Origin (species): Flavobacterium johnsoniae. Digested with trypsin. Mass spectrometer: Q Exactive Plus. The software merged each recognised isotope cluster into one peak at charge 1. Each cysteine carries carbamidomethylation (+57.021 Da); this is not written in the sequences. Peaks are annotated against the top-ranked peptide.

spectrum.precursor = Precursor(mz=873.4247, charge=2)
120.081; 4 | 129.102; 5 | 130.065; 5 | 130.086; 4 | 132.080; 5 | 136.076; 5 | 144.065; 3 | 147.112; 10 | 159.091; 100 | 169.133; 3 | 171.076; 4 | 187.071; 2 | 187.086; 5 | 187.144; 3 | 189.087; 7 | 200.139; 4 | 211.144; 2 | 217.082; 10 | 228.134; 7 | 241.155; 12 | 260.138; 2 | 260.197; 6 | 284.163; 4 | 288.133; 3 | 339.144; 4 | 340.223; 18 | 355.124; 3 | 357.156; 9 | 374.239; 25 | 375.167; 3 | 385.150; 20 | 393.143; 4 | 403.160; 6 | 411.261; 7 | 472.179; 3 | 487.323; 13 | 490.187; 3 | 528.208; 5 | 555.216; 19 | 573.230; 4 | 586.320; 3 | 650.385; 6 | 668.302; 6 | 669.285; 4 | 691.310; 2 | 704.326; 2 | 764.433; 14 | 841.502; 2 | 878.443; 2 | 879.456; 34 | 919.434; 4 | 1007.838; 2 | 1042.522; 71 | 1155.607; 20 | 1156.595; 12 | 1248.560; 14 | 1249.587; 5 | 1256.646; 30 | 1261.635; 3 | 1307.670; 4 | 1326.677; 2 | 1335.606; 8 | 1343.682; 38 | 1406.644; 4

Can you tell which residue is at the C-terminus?
K, that is, lysine.

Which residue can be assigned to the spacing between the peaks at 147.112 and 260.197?
Peak-to-peak difference 113.085; matches leucine or isoleucine (L/I), residue mass 113.084.

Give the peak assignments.
147.112 (y1), 260.197 (y2), 374.239 (y3), 487.323 (y4), 650.385 (y5), 764.433 (y6), 879.456 (y7), 1042.522 (y8), 1155.607 (y9), 1256.646 (y10), 1343.682 (y11), 217.082 (b2), 403.160 (b3), 490.187 (b4), 704.326 (b6), 129.102 (y1-H2O), 130.086 (y1-NH3), 385.150 (b3-H2O), 472.179 (b4-H2O), 573.230 (b5-H2O), 189.087 (a2), 375.167 (a3), 200.139 (int(IN-CO)), 228.134 (int(IN)), 260.138 (int(TW-CO)), 288.133 (int(TW)), 393.143 (int(YDN)), 136.076 (Y immonium), 159.091 (W immonium)

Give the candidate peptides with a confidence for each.
#1 DTWSTLYDNYINLK - almost certain

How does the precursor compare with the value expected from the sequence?
Theory gives m/z 873.4227; the error is then +2.3 ppm.

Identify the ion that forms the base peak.
m/z 159.091 represents W immonium, namely the immonium ion of tryptophan.

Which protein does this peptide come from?
Lipoprotein (Fjoh_3635, A5FDR6), residues 98 to 111.

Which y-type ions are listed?
y1, y2, y3, y4, y5, y6, y7, y8, y9, y10 and y11.